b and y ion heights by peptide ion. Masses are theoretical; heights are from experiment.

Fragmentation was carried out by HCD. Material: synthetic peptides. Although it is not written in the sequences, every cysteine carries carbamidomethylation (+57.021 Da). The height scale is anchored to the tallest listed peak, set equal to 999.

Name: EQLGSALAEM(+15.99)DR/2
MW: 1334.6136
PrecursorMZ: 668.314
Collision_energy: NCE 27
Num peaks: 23
175.119 64 y1
258.108 668 b2
290.146 59 y2
371.193 114 b3
375.676 15 y6 2+
411.195 45 y7 2+
428.214 33 b4
437.181 140 y3
454.711 17 y8 2+
483.221 19 y9 2+
515.246 24 b5
539.763 165 y10 2+
566.224 340 y4
586.283 61 b6
603.793 20 y11 2+
637.261 819 y5
699.367 44 b7
750.345 640 y6
770.404 13 b8
821.382 503 y7
908.414 301 y8
965.436 999 y9
1078.520 661 y10

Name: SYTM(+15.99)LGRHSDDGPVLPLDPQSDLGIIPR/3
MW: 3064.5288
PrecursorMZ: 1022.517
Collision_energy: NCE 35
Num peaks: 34
175.119 73 y1
251.103 78 b2
272.172 147 y2
352.150 29 b3
385.256 60 y3
481.729 11 b8 2+
498.340 14 y4
525.245 18 b9 2+
548.311 34 y10 2+
555.361 72 y5
582.759 38 b10 2+
640.272 72 b11 2+
668.445 348 y6
668.783 300 b12 2+
669.291 144 b6
710.893 26 y13 2+
717.309 201 b13 2+
766.844 94 b14 2+
783.472 63 y7
823.386 20 b15 2+
825.392 33 b7
870.504 108 y8
962.451 18 b8
998.563 46 y9
1034.494 17 b19 2+
1095.616 999 y10
1164.510 27 b10
1210.643 104 y11
1279.537 47 b11
1323.727 47 y12
1336.559 75 b12
1420.779 272 y13
1533.864 23 y14
1645.764 18 b15

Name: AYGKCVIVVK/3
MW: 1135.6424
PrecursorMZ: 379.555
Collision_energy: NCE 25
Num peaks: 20
147.113 400 y1
173.128 21 y3 2+
229.670 20 y4 2+
235.108 137 b2
246.181 300 y2
340.165 13 b6 2+
345.250 286 y3
359.220 9 y6 2+
420.224 28 b4
423.267 92 y7 2+
451.778 999 y8 2+
458.334 193 y4
533.310 580 y9 2+
557.402 123 y5
580.255 67 b5
679.323 201 b6
717.433 504 y6
792.407 20 b7
845.528 11 y7
902.549 30 y8

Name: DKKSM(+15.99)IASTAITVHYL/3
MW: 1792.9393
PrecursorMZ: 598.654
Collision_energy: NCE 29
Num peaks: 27
132.102 587 y1
244.129 110 b2
295.165 372 y2
360.191 134 b6 2+
373.216 164 y6 2+
395.710 391 b7 2+
432.224 973 y3
439.226 100 b8 2+
459.256 71 b4
459.258 71 y8 2+
489.750 100 b9 2+
525.268 362 b10 2+
531.293 355 y4
581.810 149 b11 2+
632.334 877 b12 2+
632.340 877 y5
681.869 105 b13 2+
719.376 447 b6
745.424 999 y6
750.398 123 b14 2+
775.916 388 y14 2+
790.413 285 b7
816.461 611 y7
831.930 158 b15 2+
917.509 200 y8
1004.541 399 y9
1049.530 113 b10

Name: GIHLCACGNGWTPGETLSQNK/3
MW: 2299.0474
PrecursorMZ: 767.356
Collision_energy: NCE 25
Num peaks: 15
147.113 42 y1
476.246 35 y4
487.251 756 y9 2+
520.724 59 b10 2+
537.775 190 y10 2+
613.763 103 b11 2+
664.287 232 b12 2+
690.378 113 y6
876.442 137 y8
973.495 999 y9
983.419 51 b9
1040.440 192 b10
1074.543 243 y10
1226.519 117 b11
1327.567 169 b12